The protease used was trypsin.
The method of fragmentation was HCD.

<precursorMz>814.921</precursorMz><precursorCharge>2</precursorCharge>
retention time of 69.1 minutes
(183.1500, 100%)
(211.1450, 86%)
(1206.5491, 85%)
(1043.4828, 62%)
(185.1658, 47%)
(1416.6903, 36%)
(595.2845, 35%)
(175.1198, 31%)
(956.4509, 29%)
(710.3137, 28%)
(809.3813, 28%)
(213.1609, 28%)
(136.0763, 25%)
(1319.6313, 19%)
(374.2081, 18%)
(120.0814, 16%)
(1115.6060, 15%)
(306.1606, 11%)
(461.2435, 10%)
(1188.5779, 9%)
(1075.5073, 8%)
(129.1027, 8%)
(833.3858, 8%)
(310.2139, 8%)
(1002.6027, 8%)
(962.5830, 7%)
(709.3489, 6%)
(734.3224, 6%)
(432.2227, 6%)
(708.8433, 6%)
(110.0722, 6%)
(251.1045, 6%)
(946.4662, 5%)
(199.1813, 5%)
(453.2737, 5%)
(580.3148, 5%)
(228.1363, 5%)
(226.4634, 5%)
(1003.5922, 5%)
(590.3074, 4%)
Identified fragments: y1 +R = 175.1198; y4 +AAD = 432.2227; y5 +Y = 595.2845; y6 +D = 710.3137; y7 +V = 809.3813; y8 +F = 956.4509; y9 +S = 1043.4828; y10 +Y = 1206.5491; y11 +L = 1319.6313; y12 +P = 1416.6903; y12²⁺ = 708.8433; b2 +VI = 213.1609; b3 +P = 310.2139; a2 = 185.1658; IP-CO internal = 183.1500; IP internal = 211.1450; YS internal = 251.1045; PLY internal = 374.2081; PLYS internal = 461.2435; imm F = 120.0814; imm Y = 136.0763; y12²⁺ M+1 = 709.3489
Rank 1: VIPLYSFVDYAADR, 0.99
Modified residues: none | Elemental formula: C77H113N17O22 | Calculated monoisotopic mass: 1627.8246 Da | Observed mass: 1627.827 Da | Residues whose order the peaks leave open: V1-I2, A11-D13